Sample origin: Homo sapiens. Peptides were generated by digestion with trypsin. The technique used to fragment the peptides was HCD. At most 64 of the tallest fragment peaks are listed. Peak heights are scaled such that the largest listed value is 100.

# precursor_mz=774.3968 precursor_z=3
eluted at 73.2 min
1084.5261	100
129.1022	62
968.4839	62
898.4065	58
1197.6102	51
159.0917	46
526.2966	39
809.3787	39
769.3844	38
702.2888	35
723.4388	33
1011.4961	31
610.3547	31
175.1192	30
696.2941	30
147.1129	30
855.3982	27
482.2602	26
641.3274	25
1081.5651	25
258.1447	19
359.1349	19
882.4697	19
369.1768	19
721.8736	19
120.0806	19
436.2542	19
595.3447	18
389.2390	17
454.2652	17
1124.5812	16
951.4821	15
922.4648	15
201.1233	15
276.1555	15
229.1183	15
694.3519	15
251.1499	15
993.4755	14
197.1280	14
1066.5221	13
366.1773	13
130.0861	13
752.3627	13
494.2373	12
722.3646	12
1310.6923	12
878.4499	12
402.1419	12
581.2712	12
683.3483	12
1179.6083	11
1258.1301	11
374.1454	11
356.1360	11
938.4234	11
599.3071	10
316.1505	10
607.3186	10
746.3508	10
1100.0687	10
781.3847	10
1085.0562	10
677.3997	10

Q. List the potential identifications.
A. [Carbamyl]-N[Deamidated]GWKPVGDLLIDSLQDHIEK
Match probability: 99%
Close rivals: -

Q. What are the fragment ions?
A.
1084.5261  y9+
129.1022  y1-H2O+
898.4065  b8+
1197.6102  y10+
159.0917  imm W
526.2966  y4+
769.3844  y6+
1011.4961  b9+
147.1129  y1+
482.2602  internal PVGDL
641.3274  y5+
258.1447  y2-H2O+
882.4697  y7+
369.1768  internal PVGD
595.3447  internal PVGDLL
389.2390  y3+
1124.5812  b10+
951.4821  y8-H2O+
201.1233  internal SL
276.1555  y2+
229.1183  internal DL
251.1499  internal HI
993.4755  b9-H2O+
197.1280  internal PV
1066.5221  y9-H2O+
366.1773  internal DHI
130.0861  y1-NH3+
752.3627  y6-NH3+
494.2373  internal LQDH
1310.6923  y11+
402.1419  b3+
1179.6083  y10-H2O+
374.1454  a3+
599.3071  y10++
316.1505  internal IDS